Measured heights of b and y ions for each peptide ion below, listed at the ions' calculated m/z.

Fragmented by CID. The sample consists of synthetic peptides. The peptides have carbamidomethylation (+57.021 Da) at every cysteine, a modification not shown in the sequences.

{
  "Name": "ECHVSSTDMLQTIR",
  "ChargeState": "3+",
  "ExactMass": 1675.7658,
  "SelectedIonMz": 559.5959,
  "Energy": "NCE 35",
  "msms": [
  {"Mz": 175.119, "int": 15, "annotation": "y1+"},
  {"Mz": 195.129, "int": 1, "annotation": "y3++"},
  {"Mz": 214.073, "int": 1, "annotation": "b3++"},
  {"Mz": 259.158, "int": 8, "annotation": "y4++"},
  {"Mz": 263.608, "int": 2, "annotation": "b4++"},
  {"Mz": 288.203, "int": 11, "annotation": "y2+"},
  {"Mz": 290.081, "int": 3, "annotation": "b2+"},
  {"Mz": 307.124, "int": 4, "annotation": "b5++"},
  {"Mz": 315.700, "int": 11, "annotation": "y5++"},
  {"Mz": 350.640, "int": 21, "annotation": "b6++"},
  {"Mz": 381.221, "int": 15, "annotation": "y6++"},
  {"Mz": 389.251, "int": 33, "annotation": "y3+"},
  {"Mz": 401.163, "int": 11, "annotation": "b7++"},
  {"Mz": 427.139, "int": 3, "annotation": "b3+"},
  {"Mz": 458.677, "int": 32, "annotation": "b8++"},
  {"Mz": 489.258, "int": 9, "annotation": "y8++"},
  {"Mz": 517.309, "int": 100, "annotation": "y4+"},
  {"Mz": 524.197, "int": 52, "annotation": "b9++"},
  {"Mz": 526.208, "int": 68, "annotation": "b4+"},
  {"Mz": 532.774, "int": 35, "annotation": "y9++"},
  {"Mz": 576.290, "int": 11, "annotation": "y10++"},
  {"Mz": 580.739, "int": 37, "annotation": "b10++"},
  {"Mz": 630.393, "int": 39, "annotation": "y5+"},
  {"Mz": 644.768, "int": 22, "annotation": "b11++"},
  {"Mz": 695.292, "int": 18, "annotation": "b12++"},
  {"Mz": 700.272, "int": 24, "annotation": "b6+"},
  {"Mz": 751.834, "int": 12, "annotation": "b13++"},
  {"Mz": 761.434, "int": 20, "annotation": "y6+"},
  {"Mz": 774.369, "int": 7, "annotation": "y13++"},
  {"Mz": 801.320, "int": 7, "annotation": "b7+"},
  {"Mz": 876.461, "int": 24, "annotation": "y7+"},
  {"Mz": 916.346, "int": 30, "annotation": "b8+"},
  {"Mz": 977.508, "int": 1, "annotation": "y8+"},
  {"Mz": 1047.387, "int": 11, "annotation": "b9+"},
  {"Mz": 1064.541, "int": 1, "annotation": "y9+"},
  {"Mz": 1160.471, "int": 2, "annotation": "b10+"}
]
}

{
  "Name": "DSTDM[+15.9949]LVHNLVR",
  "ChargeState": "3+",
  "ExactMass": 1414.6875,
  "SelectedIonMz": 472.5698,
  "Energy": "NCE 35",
  "msms": [
  {"Mz": 175.119, "int": 6, "annotation": "y1+"},
  {"Mz": 194.139, "int": 1, "annotation": "y3++"},
  {"Mz": 203.066, "int": 10, "annotation": "b2+"},
  {"Mz": 251.161, "int": 1, "annotation": "y4++"},
  {"Mz": 274.187, "int": 3, "annotation": "y2+"},
  {"Mz": 304.114, "int": 1, "annotation": "b3+"},
  {"Mz": 319.690, "int": 12, "annotation": "y5++"},
  {"Mz": 369.224, "int": 6, "annotation": "y6++"},
  {"Mz": 387.271, "int": 2, "annotation": "y3+"},
  {"Mz": 419.141, "int": 1, "annotation": "b4+"},
  {"Mz": 425.767, "int": 6, "annotation": "y7++"},
  {"Mz": 458.197, "int": 1, "annotation": "b8++"},
  {"Mz": 499.284, "int": 8, "annotation": "y8++"},
  {"Mz": 501.314, "int": 1, "annotation": "y4+"},
  {"Mz": 515.219, "int": 1, "annotation": "b9++"},
  {"Mz": 556.798, "int": 47, "annotation": "y9++"},
  {"Mz": 566.176, "int": 1, "annotation": "b5+"},
  {"Mz": 571.761, "int": 2, "annotation": "b10++"},
  {"Mz": 607.322, "int": 100, "annotation": "y10++"},
  {"Mz": 621.295, "int": 1, "annotation": "b11++"},
  {"Mz": 638.373, "int": 1, "annotation": "y5+"},
  {"Mz": 650.838, "int": 2, "annotation": "y11++"},
  {"Mz": 679.260, "int": 1, "annotation": "b6+"},
  {"Mz": 737.442, "int": 1, "annotation": "y6+"},
  {"Mz": 778.329, "int": 1, "annotation": "b7+"},
  {"Mz": 1029.431, "int": 1, "annotation": "b9+"},
  {"Mz": 1213.636, "int": 1, "annotation": "y10+"}
]
}

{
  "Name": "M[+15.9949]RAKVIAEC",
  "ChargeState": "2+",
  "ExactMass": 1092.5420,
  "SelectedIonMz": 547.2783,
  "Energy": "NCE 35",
  "msms": [
  {"Mz": 179.048, "int": 50, "annotation": "y1+"},
  {"Mz": 252.142, "int": 1, "annotation": "b4++"},
  {"Mz": 301.676, "int": 1, "annotation": "b5++"},
  {"Mz": 304.144, "int": 5, "annotation": "b2+"},
  {"Mz": 308.091, "int": 29, "annotation": "y2+"},
  {"Mz": 358.218, "int": 10, "annotation": "b6++"},
  {"Mz": 360.191, "int": 1, "annotation": "y6++"},
  {"Mz": 375.181, "int": 4, "annotation": "b3+"},
  {"Mz": 379.128, "int": 45, "annotation": "y3+"},
  {"Mz": 393.736, "int": 5, "annotation": "b7++"},
  {"Mz": 458.258, "int": 96, "annotation": "b8++"},
  {"Mz": 492.212, "int": 24, "annotation": "y4+"},
  {"Mz": 503.276, "int": 19, "annotation": "b4+"},
  {"Mz": 591.281, "int": 6, "annotation": "y5+"},
  {"Mz": 602.344, "int": 44, "annotation": "b5+"},
  {"Mz": 715.428, "int": 100, "annotation": "b6+"},
  {"Mz": 719.376, "int": 2, "annotation": "y6+"},
  {"Mz": 786.465, "int": 82, "annotation": "b7+"},
  {"Mz": 790.413, "int": 6, "annotation": "y7+"},
  {"Mz": 915.508, "int": 43, "annotation": "b8+"},
  {"Mz": 946.514, "int": 1, "annotation": "y8+"}
]
}

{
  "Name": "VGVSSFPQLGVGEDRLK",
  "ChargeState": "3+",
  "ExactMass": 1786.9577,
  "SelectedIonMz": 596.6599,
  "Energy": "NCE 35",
  "msms": [
  {"Mz": 208.653, "int": 1, "annotation": "y3++"},
  {"Mz": 256.166, "int": 6, "annotation": "b3+"},
  {"Mz": 260.197, "int": 1, "annotation": "y2+"},
  {"Mz": 266.166, "int": 1, "annotation": "y4++"},
  {"Mz": 343.198, "int": 2, "annotation": "b4+"},
  {"Mz": 359.198, "int": 1, "annotation": "y6++"},
  {"Mz": 416.298, "int": 1, "annotation": "y3+"},
  {"Mz": 430.230, "int": 2, "annotation": "b5+"},
  {"Mz": 437.243, "int": 1, "annotation": "y8++"},
  {"Mz": 493.785, "int": 1, "annotation": "y9++"},
  {"Mz": 531.325, "int": 1, "annotation": "y4+"},
  {"Mz": 557.814, "int": 4, "annotation": "y10++"},
  {"Mz": 577.298, "int": 5, "annotation": "b6+"},
  {"Mz": 606.341, "int": 23, "annotation": "y11++"},
  {"Mz": 660.367, "int": 1, "annotation": "y5+"},
  {"Mz": 674.351, "int": 1, "annotation": "b7+"},
  {"Mz": 679.875, "int": 17, "annotation": "y12++"},
  {"Mz": 717.389, "int": 2, "annotation": "y6+"},
  {"Mz": 723.391, "int": 59, "annotation": "y13++"},
  {"Mz": 764.891, "int": 1, "annotation": "b15++"},
  {"Mz": 766.907, "int": 100, "annotation": "y14++"},
  {"Mz": 802.409, "int": 21, "annotation": "b8+"},
  {"Mz": 816.441, "int": 45, "annotation": "y15++"},
  {"Mz": 816.457, "int": 45, "annotation": "y7+"},
  {"Mz": 821.433, "int": 3, "annotation": "b16++"},
  {"Mz": 873.479, "int": 1, "annotation": "y8+"},
  {"Mz": 915.493, "int": 1, "annotation": "b9+"},
  {"Mz": 972.515, "int": 1, "annotation": "b10+"},
  {"Mz": 986.563, "int": 1, "annotation": "y9+"},
  {"Mz": 1071.583, "int": 1, "annotation": "b11+"},
  {"Mz": 1114.621, "int": 1, "annotation": "y10+"},
  {"Mz": 1128.605, "int": 1, "annotation": "b12+"},
  {"Mz": 1257.647, "int": 1, "annotation": "b13+"},
  {"Mz": 1372.674, "int": 1, "annotation": "b14+"},
  {"Mz": 1528.775, "int": 1, "annotation": "b15+"}
]
}

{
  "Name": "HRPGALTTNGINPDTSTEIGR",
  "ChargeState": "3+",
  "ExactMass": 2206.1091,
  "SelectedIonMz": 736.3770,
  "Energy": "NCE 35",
  "msms": [
  {"Mz": 232.140, "int": 1, "annotation": "y2+"},
  {"Mz": 260.143, "int": 1, "annotation": "b5++"},
  {"Mz": 288.161, "int": 1, "annotation": "y5++"},
  {"Mz": 294.167, "int": 8, "annotation": "b2+"},
  {"Mz": 316.685, "int": 1, "annotation": "b6++"},
  {"Mz": 345.224, "int": 5, "annotation": "y3+"},
  {"Mz": 367.209, "int": 1, "annotation": "b7++"},
  {"Mz": 382.201, "int": 1, "annotation": "y7++"},
  {"Mz": 391.220, "int": 1, "annotation": "b3+"},
  {"Mz": 417.733, "int": 1, "annotation": "b8++"},
  {"Mz": 439.714, "int": 1, "annotation": "y8++"},
  {"Mz": 448.242, "int": 1, "annotation": "b4+"},
  {"Mz": 474.267, "int": 7, "annotation": "y4+"},
  {"Mz": 474.754, "int": 7, "annotation": "b9++"},
  {"Mz": 488.241, "int": 17, "annotation": "y9++"},
  {"Mz": 503.265, "int": 16, "annotation": "b10++"},
  {"Mz": 519.279, "int": 2, "annotation": "b5+"},
  {"Mz": 559.807, "int": 43, "annotation": "b11++"},
  {"Mz": 575.315, "int": 6, "annotation": "y5+"},
  {"Mz": 616.828, "int": 100, "annotation": "b12++"},
  {"Mz": 630.315, "int": 1, "annotation": "y12++"},
  {"Mz": 632.363, "int": 3, "annotation": "b6+"},
  {"Mz": 662.347, "int": 8, "annotation": "y6+"},
  {"Mz": 665.355, "int": 5, "annotation": "b13++"},
  {"Mz": 687.336, "int": 1, "annotation": "y13++"},
  {"Mz": 722.868, "int": 9, "annotation": "b14++"},
  {"Mz": 763.394, "int": 14, "annotation": "y7+"},
  {"Mz": 788.384, "int": 1, "annotation": "y15++"},
  {"Mz": 816.908, "int": 3, "annotation": "b16++"},
  {"Mz": 834.458, "int": 2, "annotation": "b8+"},
  {"Mz": 878.421, "int": 6, "annotation": "y8+"},
  {"Mz": 880.445, "int": 1, "annotation": "y17++"},
  {"Mz": 908.955, "int": 1, "annotation": "y18++"},
  {"Mz": 948.501, "int": 7, "annotation": "b9+"},
  {"Mz": 957.482, "int": 22, "annotation": "y19++"},
  {"Mz": 975.474, "int": 69, "annotation": "y9+"},
  {"Mz": 988.495, "int": 8, "annotation": "b19++"},
  {"Mz": 1005.522, "int": 5, "annotation": "b10+"},
  {"Mz": 1089.517, "int": 39, "annotation": "y10+"},
  {"Mz": 1118.607, "int": 13, "annotation": "b11+"},
  {"Mz": 1202.601, "int": 2, "annotation": "y11+"},
  {"Mz": 1232.649, "int": 7, "annotation": "b12+"},
  {"Mz": 1259.623, "int": 3, "annotation": "y12+"},
  {"Mz": 1373.666, "int": 1, "annotation": "y13+"},
  {"Mz": 1474.713, "int": 1, "annotation": "y14+"},
  {"Mz": 1575.761, "int": 1, "annotation": "y15+"},
  {"Mz": 1632.809, "int": 1, "annotation": "b16+"}
]
}

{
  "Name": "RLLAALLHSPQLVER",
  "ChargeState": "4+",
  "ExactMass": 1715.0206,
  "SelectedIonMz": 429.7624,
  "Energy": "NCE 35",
  "msms": [
  {"Mz": 175.119, "int": 3, "annotation": "y1+"},
  {"Mz": 192.142, "int": 1, "annotation": "b3++"},
  {"Mz": 202.119, "int": 14, "annotation": "y3++"},
  {"Mz": 227.660, "int": 4, "annotation": "b4++"},
  {"Mz": 258.661, "int": 15, "annotation": "y4++"},
  {"Mz": 263.179, "int": 11, "annotation": "b5++"},
  {"Mz": 270.192, "int": 2, "annotation": "b2+"},
  {"Mz": 296.864, "int": 1, "annotation": "b8+++"},
  {"Mz": 304.162, "int": 51, "annotation": "y2+"},
  {"Mz": 319.721, "int": 18, "annotation": "b6++"},
  {"Mz": 322.510, "int": 1, "annotation": "y8+++"},
  {"Mz": 322.690, "int": 1, "annotation": "y5++"},
  {"Mz": 358.226, "int": 2, "annotation": "b10+++"},
  {"Mz": 360.205, "int": 2, "annotation": "y9+++"},
  {"Mz": 371.216, "int": 2, "annotation": "y6++"},
  {"Mz": 376.263, "int": 5, "annotation": "b7++"},
  {"Mz": 383.277, "int": 11, "annotation": "b3+"},
  {"Mz": 400.912, "int": 55, "annotation": "b11+++"},
  {"Mz": 403.230, "int": 92, "annotation": "y3+"},
  {"Mz": 414.732, "int": 3, "annotation": "y7++"},
  {"Mz": 421.579, "int": 31, "annotation": "y11+++"},
  {"Mz": 444.793, "int": 4, "annotation": "b8++"},
  {"Mz": 445.258, "int": 4, "annotation": "y12+++"},
  {"Mz": 454.314, "int": 29, "annotation": "b4+"},
  {"Mz": 471.629, "int": 12, "annotation": "b13+++"},
  {"Mz": 482.952, "int": 1, "annotation": "y13+++"},
  {"Mz": 483.262, "int": 8, "annotation": "y8++"},
  {"Mz": 488.309, "int": 5, "annotation": "b9++"},
  {"Mz": 514.644, "int": 2, "annotation": "b14+++"},
  {"Mz": 516.314, "int": 72, "annotation": "y4+"},
  {"Mz": 520.647, "int": 1, "annotation": "y14+++"},
  {"Mz": 525.351, "int": 50, "annotation": "b5+"},
  {"Mz": 536.835, "int": 8, "annotation": "b10++"},
  {"Mz": 539.804, "int": 61, "annotation": "y9++"},
  {"Mz": 596.346, "int": 34, "annotation": "y10++"},
  {"Mz": 600.864, "int": 100, "annotation": "b11++"},
  {"Mz": 631.864, "int": 12, "annotation": "y11++"},
  {"Mz": 638.435, "int": 5, "annotation": "b6+"},
  {"Mz": 644.373, "int": 1, "annotation": "y5+"},
  {"Mz": 657.406, "int": 70, "annotation": "b12++"},
  {"Mz": 667.383, "int": 2, "annotation": "y12++"},
  {"Mz": 706.940, "int": 1, "annotation": "b13++"},
  {"Mz": 741.425, "int": 1, "annotation": "y6+"},
  {"Mz": 751.519, "int": 1, "annotation": "b7+"},
  {"Mz": 771.462, "int": 1, "annotation": "b14++"},
  {"Mz": 828.457, "int": 1, "annotation": "y7+"},
  {"Mz": 888.578, "int": 1, "annotation": "b8+"},
  {"Mz": 975.610, "int": 1, "annotation": "b9+"}
]
}

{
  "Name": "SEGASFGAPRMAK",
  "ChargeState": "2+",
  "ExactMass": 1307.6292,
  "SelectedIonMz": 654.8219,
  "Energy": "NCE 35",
  "msms": [
  {"Mz": 217.082, "int": 7, "annotation": "b2+"},
  {"Mz": 218.150, "int": 3, "annotation": "y2+"},
  {"Mz": 274.103, "int": 16, "annotation": "b3+"},
  {"Mz": 337.194, "int": 1, "annotation": "y6++"},
  {"Mz": 345.140, "int": 8, "annotation": "b4+"},
  {"Mz": 349.190, "int": 2, "annotation": "y3+"},
  {"Mz": 432.173, "int": 3, "annotation": "b5+"},
  {"Mz": 439.239, "int": 6, "annotation": "y8++"},
  {"Mz": 482.755, "int": 25, "annotation": "y9++"},
  {"Mz": 505.292, "int": 4, "annotation": "y4+"},
  {"Mz": 518.274, "int": 12, "annotation": "y10++"},
  {"Mz": 546.785, "int": 85, "annotation": "y11++"},
  {"Mz": 579.241, "int": 6, "annotation": "b6+"},
  {"Mz": 602.344, "int": 95, "annotation": "y5+"},
  {"Mz": 611.306, "int": 11, "annotation": "y12++"},
  {"Mz": 636.262, "int": 39, "annotation": "b7+"},
  {"Mz": 673.381, "int": 19, "annotation": "y6+"},
  {"Mz": 707.299, "int": 6, "annotation": "b8+"},
  {"Mz": 730.403, "int": 100, "annotation": "y7+"},
  {"Mz": 804.352, "int": 1, "annotation": "b9+"},
  {"Mz": 877.471, "int": 49, "annotation": "y8+"},
  {"Mz": 960.453, "int": 4, "annotation": "b10+"},
  {"Mz": 964.503, "int": 59, "annotation": "y9+"},
  {"Mz": 1035.540, "int": 4, "annotation": "y10+"},
  {"Mz": 1091.494, "int": 6, "annotation": "b11+"},
  {"Mz": 1092.562, "int": 13, "annotation": "y11+"},
  {"Mz": 1162.531, "int": 18, "annotation": "b12+"},
  {"Mz": 1221.604, "int": 1, "annotation": "y12+"}
]
}